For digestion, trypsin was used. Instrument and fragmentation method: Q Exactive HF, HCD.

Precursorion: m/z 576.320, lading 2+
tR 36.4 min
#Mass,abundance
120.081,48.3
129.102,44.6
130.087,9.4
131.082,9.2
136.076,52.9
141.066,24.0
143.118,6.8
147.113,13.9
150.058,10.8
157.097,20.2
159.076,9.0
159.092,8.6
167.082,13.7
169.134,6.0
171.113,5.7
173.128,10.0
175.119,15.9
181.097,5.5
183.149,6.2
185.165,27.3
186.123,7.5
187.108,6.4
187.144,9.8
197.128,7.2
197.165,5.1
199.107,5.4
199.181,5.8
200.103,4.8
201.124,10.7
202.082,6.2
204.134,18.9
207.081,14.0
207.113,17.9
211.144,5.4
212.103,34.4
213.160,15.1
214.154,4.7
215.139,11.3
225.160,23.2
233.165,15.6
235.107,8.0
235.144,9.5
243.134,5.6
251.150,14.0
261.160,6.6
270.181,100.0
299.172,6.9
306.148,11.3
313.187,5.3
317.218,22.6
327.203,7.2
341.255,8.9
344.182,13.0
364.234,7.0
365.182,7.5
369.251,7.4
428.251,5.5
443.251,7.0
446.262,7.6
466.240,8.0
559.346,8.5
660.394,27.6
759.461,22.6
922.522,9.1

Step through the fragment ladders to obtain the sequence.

For the precursor at m/z 576.320 in charge state 2+, the neutral mass is 1150.625 Da.

The y ions, taken from the C-terminus, build up from water plus a proton (19.018):
y1 147.113: +128.095 = K
y2 204.134: +57.021 = G
y3 317.218: +113.084 = L/I
y4 446.262: +129.044 = E
y5 559.346: +113.084 = L/I
y6 660.394: +101.048 = T
y7 759.461: +99.067 = V
y8 922.522: +163.061 = Y
MH+ exceeds the last y ion by 229.11, corresponding to possibly Q + T

These singly charged ions give only part of the sequence: [229.11 Da]YVTLELGK. L stands for leucine or isoleucine, which have the same mass.

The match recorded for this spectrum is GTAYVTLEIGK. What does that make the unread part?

GTA weighs 229.106, for the gap of 229.11.
Its calculated mass is 1150.623 Da, and the precursor gives 1150.625.

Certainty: near certain
Fragment matches:
mz,ion
129.102,y1-H2O+
130.087,y1-NH3+
131.082,a2+
136.076,immonium Y
141.066,b2-H2O+
147.113,y1+
159.076,b2+
186.123,y2-H2O+
187.108,y2-NH3+
204.134,y2+
212.103,b3-H2O+
317.218,y3+
344.182,internal TLE
428.251,y4-H2O+
443.251,internal VTLE
446.262,y4+
559.346,y5+
660.394,y6+
759.461,y7+
922.522,y8+